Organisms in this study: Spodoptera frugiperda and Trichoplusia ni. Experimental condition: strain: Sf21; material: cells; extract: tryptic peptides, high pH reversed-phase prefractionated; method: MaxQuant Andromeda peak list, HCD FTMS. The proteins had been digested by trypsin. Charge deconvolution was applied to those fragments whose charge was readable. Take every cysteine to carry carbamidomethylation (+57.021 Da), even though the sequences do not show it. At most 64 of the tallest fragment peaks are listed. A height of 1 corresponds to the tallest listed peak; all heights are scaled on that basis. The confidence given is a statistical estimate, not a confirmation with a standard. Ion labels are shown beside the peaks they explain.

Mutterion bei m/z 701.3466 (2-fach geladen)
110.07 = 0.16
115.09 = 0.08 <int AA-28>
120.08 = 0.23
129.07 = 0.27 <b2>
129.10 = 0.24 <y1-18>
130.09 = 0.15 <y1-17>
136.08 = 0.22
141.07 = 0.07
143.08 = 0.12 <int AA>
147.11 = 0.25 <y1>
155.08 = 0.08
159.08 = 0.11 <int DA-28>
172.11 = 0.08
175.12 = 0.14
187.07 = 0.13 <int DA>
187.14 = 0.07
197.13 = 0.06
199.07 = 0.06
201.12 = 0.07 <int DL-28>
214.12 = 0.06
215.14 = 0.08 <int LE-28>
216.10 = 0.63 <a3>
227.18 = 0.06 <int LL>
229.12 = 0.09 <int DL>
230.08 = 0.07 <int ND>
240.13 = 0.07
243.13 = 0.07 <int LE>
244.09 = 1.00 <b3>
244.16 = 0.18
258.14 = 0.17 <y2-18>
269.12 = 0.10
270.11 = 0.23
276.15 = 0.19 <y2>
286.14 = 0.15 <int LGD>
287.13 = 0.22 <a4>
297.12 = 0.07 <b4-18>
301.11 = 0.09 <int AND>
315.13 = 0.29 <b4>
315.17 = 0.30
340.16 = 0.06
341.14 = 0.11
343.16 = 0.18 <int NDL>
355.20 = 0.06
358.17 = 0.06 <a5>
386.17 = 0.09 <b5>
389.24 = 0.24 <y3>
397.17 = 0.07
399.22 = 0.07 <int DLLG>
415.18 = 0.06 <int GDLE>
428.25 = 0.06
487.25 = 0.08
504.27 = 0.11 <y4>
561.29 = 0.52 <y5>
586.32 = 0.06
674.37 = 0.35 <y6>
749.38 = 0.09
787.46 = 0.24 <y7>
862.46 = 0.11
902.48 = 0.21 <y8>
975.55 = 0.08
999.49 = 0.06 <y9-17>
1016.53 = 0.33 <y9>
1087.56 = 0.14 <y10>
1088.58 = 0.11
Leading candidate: AGDAANDLLGDLEK 99%
Elemental formula: C58H96N16O24
Monoisotopic mass: 1400.6783 Da
Share of listed intensity explained: 71%
Bond coverage: 12 of 13
Order not shown by the fragments: A1-G2